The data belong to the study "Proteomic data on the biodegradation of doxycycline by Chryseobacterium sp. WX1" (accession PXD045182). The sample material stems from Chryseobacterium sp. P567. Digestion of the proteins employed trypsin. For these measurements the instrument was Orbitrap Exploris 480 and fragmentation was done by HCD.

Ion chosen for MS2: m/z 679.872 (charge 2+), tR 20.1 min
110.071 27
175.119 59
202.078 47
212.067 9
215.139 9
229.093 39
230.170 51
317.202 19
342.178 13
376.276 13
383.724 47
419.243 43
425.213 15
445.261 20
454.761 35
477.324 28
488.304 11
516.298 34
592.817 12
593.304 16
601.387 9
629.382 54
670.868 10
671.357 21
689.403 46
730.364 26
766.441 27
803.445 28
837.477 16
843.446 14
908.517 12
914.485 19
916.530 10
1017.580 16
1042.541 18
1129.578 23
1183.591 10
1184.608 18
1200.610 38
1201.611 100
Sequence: [+229.1629]-SQALHAAFER
Match confidence: 99%
Modifications: a TMT 6/10/11-plex tag on the N-terminus; Chemical formula: C57[13C]4H96N17[15N]O17; Monoisotopic mass: 1357.7305 Da; Explained intensity: 57%; Bond coverage: 8 of 9; Neutral mass: 1357.729 Da
Interpreted peaks:
110.071 27 imm. H
175.119 59 y1
202.078 47 ?
212.067 9 ?
215.139 9 ?
229.093 39 ?
230.170 51 whole tag
317.202 19 b1
342.178 13 ?
376.276 13 ?
383.724 47 b5^2
419.243 43 b6^2
425.213 15 ?
445.261 20 b2
454.761 35 b7^2
477.324 28 ?
488.304 11 a3
516.298 34 b3
592.817 12 b9^2
593.304 16 y5
601.387 9 a4
629.382 54 b4
670.868 10 prec-18^2
671.357 21 prec-17^2
689.403 46 ?
730.364 26 y6
766.441 27 b5
803.445 28 ?
837.477 16 b6
843.446 14 y7
908.517 12 b7
914.485 19 y8
916.530 10 ?
1017.580 16 ?
1042.541 18 y9
1129.578 23 ?
1183.591 10 ?
1184.608 18 ?
1200.610 38 ?
1201.611 100 ?